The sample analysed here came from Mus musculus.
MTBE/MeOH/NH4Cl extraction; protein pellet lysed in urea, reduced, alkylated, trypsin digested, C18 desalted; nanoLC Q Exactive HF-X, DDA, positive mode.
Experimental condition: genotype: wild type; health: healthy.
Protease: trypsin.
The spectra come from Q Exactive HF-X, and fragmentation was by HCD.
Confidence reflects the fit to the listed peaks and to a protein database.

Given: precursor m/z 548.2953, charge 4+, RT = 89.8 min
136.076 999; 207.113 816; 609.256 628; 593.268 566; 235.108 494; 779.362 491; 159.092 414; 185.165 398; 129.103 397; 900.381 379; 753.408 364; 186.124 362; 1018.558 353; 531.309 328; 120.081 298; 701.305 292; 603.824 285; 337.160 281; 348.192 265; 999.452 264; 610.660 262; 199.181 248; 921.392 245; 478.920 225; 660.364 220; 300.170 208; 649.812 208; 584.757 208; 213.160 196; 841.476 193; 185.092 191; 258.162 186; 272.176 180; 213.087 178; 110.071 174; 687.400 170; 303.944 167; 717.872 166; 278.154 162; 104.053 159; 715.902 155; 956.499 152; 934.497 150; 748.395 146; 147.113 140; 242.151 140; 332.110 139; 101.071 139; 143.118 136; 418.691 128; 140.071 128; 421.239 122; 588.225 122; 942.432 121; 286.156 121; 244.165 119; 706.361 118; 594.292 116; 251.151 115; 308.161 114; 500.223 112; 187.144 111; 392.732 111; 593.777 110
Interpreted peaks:
mz,ion
147.113,y1+ +K
244.165,y2+ +P
531.309,y4+ +MR
687.400,y6+ +GV
392.732,y7++ +P
841.476,y8+ +G
421.239,y8++
956.499,y9+ +D
603.824,y11++ +HL
660.364,y12++ +I
753.408,y13++ +W
129.103,y1-H2O+
213.087,b2-H2O+
101.071,Imm-Q
104.053,Imm-M
110.071,Imm-H
159.092,Imm-W
Ranking:
1. ETLQNVWIHLDGPGVMRPK [confident, 99%]
Modified residues: none
Monoisotopic mass: 2189.1415 Da
Precursor mass error: +4.8 ppm
Share of listed intensity explained: 23%
Bond coverage: 10 of 18
Protein match: Coagulation factor XIII A chain (F13a1, Q8BH61)
Likely interfering peptide: GMDHFLYGLSDEMK (3+, m/z 548.25): y2+ 278.154, b5+ 588.225, y5+ 609.256, b6+ 701.305, y7+ 779.362, b8+ 921.392